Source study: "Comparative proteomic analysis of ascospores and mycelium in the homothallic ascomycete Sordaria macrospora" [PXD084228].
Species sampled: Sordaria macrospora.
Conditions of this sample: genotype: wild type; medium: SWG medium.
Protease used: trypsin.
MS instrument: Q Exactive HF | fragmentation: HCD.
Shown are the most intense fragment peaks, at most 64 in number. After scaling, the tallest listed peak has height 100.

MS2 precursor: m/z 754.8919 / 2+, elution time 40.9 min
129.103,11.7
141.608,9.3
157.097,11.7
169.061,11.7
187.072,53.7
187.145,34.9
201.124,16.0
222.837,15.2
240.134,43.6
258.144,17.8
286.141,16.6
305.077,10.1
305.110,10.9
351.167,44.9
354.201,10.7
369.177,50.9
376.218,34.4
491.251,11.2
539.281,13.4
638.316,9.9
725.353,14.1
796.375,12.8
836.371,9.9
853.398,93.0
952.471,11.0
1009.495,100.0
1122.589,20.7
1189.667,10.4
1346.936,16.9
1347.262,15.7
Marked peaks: 376.218 is y3 +TQK, 491.251 is y4 +D, 638.316 is y5 +F, 725.353 is y6 +S, 796.375 is y7 +A, 853.398 is y8 +G, 952.471 is y9 +V, 1009.495 is y10 +G, 1122.589 is y11 +L, 187.072 is b2 +EG, 286.141 is b3 +V, 129.103 is y1-H2O, 836.371 is y8-NH3, 169.061 is b2-H2O, 369.177 is b4-H2O, 539.281 is b6-H2O, 258.144 is a3, 157.097 is int(GV), 201.124 is int(VT)
ID: EGVTLGVGASFDTQK (90%)
Precursor mass error: +11.5 ppm
Explained intensity: 70%
Cleavages seen: 11 of 14
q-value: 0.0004
Organism: Sordaria macrospora